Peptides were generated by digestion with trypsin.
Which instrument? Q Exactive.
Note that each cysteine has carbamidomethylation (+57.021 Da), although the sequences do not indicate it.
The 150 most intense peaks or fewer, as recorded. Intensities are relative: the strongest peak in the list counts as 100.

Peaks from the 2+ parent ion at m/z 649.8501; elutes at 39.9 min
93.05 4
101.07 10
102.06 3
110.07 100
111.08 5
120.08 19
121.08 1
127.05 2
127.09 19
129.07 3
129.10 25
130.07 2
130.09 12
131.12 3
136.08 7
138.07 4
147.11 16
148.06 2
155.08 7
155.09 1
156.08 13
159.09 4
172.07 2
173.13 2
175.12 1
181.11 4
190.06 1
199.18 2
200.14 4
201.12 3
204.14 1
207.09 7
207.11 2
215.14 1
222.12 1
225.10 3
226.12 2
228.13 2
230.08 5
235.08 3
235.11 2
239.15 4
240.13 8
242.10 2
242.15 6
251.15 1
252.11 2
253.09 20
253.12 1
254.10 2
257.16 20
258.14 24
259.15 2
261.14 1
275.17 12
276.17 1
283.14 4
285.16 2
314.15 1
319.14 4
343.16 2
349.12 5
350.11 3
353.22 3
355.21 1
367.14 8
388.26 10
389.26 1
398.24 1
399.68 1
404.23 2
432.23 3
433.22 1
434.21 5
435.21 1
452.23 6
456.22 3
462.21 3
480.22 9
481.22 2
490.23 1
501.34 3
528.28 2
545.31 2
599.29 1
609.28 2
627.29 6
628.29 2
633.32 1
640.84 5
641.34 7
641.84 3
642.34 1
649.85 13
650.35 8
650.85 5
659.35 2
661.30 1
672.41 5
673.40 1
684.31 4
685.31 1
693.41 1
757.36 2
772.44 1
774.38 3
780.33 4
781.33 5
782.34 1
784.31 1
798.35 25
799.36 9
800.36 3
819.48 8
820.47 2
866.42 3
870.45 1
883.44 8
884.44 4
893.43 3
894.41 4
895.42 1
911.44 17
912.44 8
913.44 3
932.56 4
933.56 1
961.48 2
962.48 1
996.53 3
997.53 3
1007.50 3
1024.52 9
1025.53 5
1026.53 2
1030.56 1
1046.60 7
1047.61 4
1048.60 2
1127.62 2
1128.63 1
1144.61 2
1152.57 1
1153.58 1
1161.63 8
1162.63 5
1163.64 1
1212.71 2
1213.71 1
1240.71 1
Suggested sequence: HN(deam)NIFGNILQK (prob. 99%)
PTMs: deamidation on N2
Elemental formula: C58H91N17O17
Monoisotopic mass: 1297.6779 Da
Mass error: +6.0 ppm
Share of listed intensity explained: 76%
Precursor neutral mass: 1297.686 Da
Annotation:
101.07	imm(Q)
110.07	imm(H)
111.08	imm(H) isotope
120.08	imm(F)
121.08	imm(F) isotope
129.10	y1-H2O
130.09	y1-NH3
147.11	y1
172.07	int GN
200.14	int NI-CO
225.10	a2
228.13	int NI
230.08	int N(deam)N
235.08	b2-H2O
242.15	int LQ
253.09	b2
254.10	b2 isotope
257.16	y2-H2O
258.14	y2-NH3
259.15	y2-NH3 isotope
275.17	y2
276.17	y2 isotope
285.16	int GNI
314.15	b5²⁺
319.14	int FGN
343.16	int N(deam)NI
349.12	b3-H2O
350.11	b3-NH3
367.14	b3
388.26	y3
389.26	y3 isotope
398.24	int GNIL
399.68	b7²⁺
432.23	int NIFG
452.23	a4
456.22	b8²⁺
462.21	b4-H2O
480.22	b4
481.22	b4 isotope
490.23	int N(deam)NIF
501.34	y4
599.29	a5
609.28	b5-H2O
627.29	b5
628.29	b5 isotope
640.84	prec-H2O²⁺
641.34	prec-H2O²⁺ isotope
641.84	prec-H2O²⁺ 2nd isotope
642.34	prec-H2O²⁺ 3rd isotope
649.85	prec²⁺
650.35	prec²⁺ isotope
650.85	prec²⁺ 2nd isotope
672.41	y6
684.31	b6
685.31	b6 isotope
781.33	b7-NH3
782.34	b7-NH3 isotope
798.35	b7
799.36	b7 isotope
800.36	b7 2nd isotope
819.48	y7
883.44	a8
884.44	a8 isotope
893.43	b8-H2O
894.41	b8-NH3
895.42	b8-NH3 isotope
911.44	b8
912.44	b8 isotope
913.44	b8 2nd isotope
932.56	y8
933.56	y8 isotope
996.53	a9
997.53	a9 isotope
1007.50	b9-NH3
1024.52	b9
1025.53	b9 isotope
1026.53	b9 2nd isotope
1046.60	y9
1047.61	y9 isotope
1048.60	y9 2nd isotope
1144.61	y10-NH3
1161.63	y10
1162.63	y10 isotope
1163.64	y10 2nd isotope